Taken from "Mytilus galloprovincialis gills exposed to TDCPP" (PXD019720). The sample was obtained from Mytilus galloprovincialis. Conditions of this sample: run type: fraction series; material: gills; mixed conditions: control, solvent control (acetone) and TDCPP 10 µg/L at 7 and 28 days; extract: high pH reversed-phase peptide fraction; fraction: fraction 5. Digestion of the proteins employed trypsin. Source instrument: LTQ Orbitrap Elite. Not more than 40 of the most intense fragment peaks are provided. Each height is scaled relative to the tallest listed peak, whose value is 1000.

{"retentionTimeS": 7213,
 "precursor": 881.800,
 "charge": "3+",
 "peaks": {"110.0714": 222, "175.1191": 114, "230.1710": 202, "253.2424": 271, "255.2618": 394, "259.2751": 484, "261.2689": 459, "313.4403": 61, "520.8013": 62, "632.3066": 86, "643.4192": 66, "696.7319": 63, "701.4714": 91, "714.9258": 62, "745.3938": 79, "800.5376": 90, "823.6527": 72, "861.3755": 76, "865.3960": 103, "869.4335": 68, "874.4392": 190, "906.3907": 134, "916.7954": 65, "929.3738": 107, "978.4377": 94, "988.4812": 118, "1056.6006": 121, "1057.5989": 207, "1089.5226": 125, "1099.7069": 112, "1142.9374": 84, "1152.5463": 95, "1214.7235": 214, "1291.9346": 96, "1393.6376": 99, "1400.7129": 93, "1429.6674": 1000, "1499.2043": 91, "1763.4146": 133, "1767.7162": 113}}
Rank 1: (+229.16)-NK(+229.16)VWLDPNETNEIANANSR
Est. probability: 0.99
PTMs: a TMT 6/10/11-plex tag on the N-terminus and a TMT 6/10/11-plex tag on K2; Elemental formula: C108[13C]8H185N31[15N]2O37; Monoisotopic mass: 2642.3818 Da; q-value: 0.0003; Taxon: Mytilus galloprovincialis; Precursor neutral mass: 2642.378 Da
Identified fragments: 175.1191 (y1), 230.1710 (whole tag), 632.3066 (y6), 701.4714 (b2), 745.3938 (y7), 800.5376 (b3), 874.4392 (y8), 988.4812 (y9), 1089.5226 (y10), 1099.7069 (b5), 1214.7235 (b6), 1429.6674 (y13)